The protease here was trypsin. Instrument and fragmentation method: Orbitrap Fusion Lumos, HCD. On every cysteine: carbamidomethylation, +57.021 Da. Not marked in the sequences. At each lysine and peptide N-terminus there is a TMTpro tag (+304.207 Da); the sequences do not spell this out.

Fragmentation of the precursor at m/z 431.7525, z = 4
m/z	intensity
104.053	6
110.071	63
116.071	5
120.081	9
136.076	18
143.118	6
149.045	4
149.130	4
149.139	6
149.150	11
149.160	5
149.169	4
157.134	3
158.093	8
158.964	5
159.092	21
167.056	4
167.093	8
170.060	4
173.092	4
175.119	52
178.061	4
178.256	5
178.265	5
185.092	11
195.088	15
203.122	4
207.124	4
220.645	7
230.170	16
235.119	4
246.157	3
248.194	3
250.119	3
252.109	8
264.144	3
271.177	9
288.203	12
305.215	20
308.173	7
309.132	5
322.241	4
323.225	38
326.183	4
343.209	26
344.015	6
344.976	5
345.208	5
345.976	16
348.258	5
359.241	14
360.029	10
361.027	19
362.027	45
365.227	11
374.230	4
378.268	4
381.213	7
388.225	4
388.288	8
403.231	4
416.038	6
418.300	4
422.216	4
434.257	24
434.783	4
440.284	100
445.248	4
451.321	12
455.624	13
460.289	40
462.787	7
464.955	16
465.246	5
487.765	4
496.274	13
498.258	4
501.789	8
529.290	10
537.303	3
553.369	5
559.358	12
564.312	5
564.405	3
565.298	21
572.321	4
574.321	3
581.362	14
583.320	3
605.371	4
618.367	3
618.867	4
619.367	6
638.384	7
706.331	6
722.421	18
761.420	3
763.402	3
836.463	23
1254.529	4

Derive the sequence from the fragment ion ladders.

The precursor has m/z 431.7525 and charge 4+, which gives a neutral mass of 1722.981 Da.

Series: y; read from: C-terminus; start: water plus a proton (19.018):
y1 175.119: +156.101 = R
y2 288.203: +113.084 = L/I
y3 359.241: +71.038 = A
y4 460.289: +101.048 = T
y5 559.358: +99.069 = V
y6 722.421: +163.063 = Y
y7 836.463: +114.042 = N
How far from the last y ion to MH+? 887.53 = an unread stretch

b fragments, read from the N-terminus, starting with one proton (1.007):
b1 418.300: +417.293 = L/I with the terminal +304.21
b2 581.362: +163.062 = Y

Joining the ladders at b 581.362 and y 836.463: 307.17 = an unread stretch

Sequence with mass gaps: LY[307.17]NYVTALR. I and L are not distinguished.

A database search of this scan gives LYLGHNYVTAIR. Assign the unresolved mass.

- LGH: calculated 307.164, observed 307.17
Total: 1722.974 Da calculated, 1722.981 Da from the precursor.

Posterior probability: 99%
Ion assignments: Imm-H 110.071 | Imm-Y 136.076 | y1-NH3 158.093 | y1 175.119 | y2-NH3 271.177 | y2 288.203 | cleaved tag 305.215 | int. LGH 308.173 | int. GHN 309.132 | y3 359.241 | b1 418.300 | int. LGHN 422.216 | y4 460.289 | b6²⁺ 501.789 | a2 553.369 | y5 559.358 | y10²⁺ 572.321 | b7-H2O²⁺ 574.321 | b2 581.362 | b7²⁺ 583.320 | y6 722.421 | y7 836.463